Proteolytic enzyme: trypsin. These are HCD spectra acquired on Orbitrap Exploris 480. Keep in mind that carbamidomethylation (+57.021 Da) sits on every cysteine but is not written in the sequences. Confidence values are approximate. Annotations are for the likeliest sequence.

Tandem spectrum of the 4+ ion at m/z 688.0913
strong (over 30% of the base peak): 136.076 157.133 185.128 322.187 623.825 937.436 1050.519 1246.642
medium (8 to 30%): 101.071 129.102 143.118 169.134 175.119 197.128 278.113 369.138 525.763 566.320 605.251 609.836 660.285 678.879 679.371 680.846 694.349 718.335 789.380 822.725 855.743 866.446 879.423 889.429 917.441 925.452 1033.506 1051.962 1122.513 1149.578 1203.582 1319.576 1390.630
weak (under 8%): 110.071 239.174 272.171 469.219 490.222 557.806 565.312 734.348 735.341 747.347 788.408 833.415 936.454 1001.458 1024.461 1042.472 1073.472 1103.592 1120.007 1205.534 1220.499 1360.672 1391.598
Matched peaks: H immonium = 110.071; Y immonium = 136.076; a(2) = 157.133; int PV-CO = 169.134; y(1) = 175.119; b(2) = 185.128; int PV = 197.128; int YN = 278.113; y(2) = 322.187; y(7)^2 = 469.219; y(8)^2 = 525.763; y(4) = 565.312; y(10)^2 = 623.825; y(11)^2 = 680.846; y(5) = 694.349; y(22)^3 = 855.743; y(23)^3 = 879.423; y(7) = 937.436; y(17)-H2O^2 = 1042.472; y(8) = 1050.519; y(18)^2 = 1120.007; y(9) = 1149.578; y(10) = 1246.642; y(11) = 1360.672
Top candidate: IAVGGIHTECSTYNPVLNEEKDFR
Match confidence: 90%
Modified residues: only the fixed ones
Chemical formula: C119H185N33O40S
Theoretical neutral mass: 2748.3177 Da
Precursor mass error: +6.7 ppm
Share of listed intensity explained: 61%
Backbone bonds with an ion: 12 of 23
Order taken from the database: V3-I6, H7-Y13, N18-E19, K21-D22
Looks chimeric with: NDKFTAGVQALGVKEDGVGAAIDDNNK [z=4] - y(4) = 490.222; y(5) = 605.251; y(6) = 718.335; b(7) = 734.348; b(8) = 833.415